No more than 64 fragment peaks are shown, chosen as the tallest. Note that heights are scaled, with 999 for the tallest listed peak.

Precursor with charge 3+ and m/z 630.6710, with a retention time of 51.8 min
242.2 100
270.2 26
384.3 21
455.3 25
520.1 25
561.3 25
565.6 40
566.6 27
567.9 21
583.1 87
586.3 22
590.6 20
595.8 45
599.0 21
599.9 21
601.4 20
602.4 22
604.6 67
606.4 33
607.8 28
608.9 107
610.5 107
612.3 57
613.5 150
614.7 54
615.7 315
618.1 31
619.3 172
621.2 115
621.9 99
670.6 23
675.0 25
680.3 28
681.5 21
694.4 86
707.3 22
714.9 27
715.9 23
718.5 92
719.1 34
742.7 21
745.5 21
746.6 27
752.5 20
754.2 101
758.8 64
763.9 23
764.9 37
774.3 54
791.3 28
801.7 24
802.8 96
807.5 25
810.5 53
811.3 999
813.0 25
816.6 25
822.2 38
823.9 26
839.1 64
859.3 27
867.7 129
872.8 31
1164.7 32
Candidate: [Carbamidomethyl]-VLNASAIPEGQYIDSKK, fairly high
Mods: carbamidomethylation on the N-terminus
Elemental formula: C83H136N22O28
Monoisotopic mass: 1888.9894 Da
Explained intensity: 44%
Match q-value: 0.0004
Protein's organism: Mus musculus
Measured neutral mass: 1888.991 Da
Stretches of unproven order: P8-D14, S15-K17
Fragment assignments:
242.2  a2+
270.2  b2+
384.3  b3+
455.3  b4+
583.1  y10++
613.5  b6+
614.7  b6+ 13C
675.0  y12++
718.5  y13++
754.2  y14++
764.9  b14++
811.3  y15++
867.7  y16++
1164.7  y10+

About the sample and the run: Taxonomy: Mus musculus. Conditions of this sample: strain: C57BL/6J; material: soleus muscle; treatment: hindlimb unloading. The proteins had been digested by trypsin. The experiment used LTQ Orbitrap Elite as its mass spectrometer. Expect fragment mass errors of up to 0.5 m/z.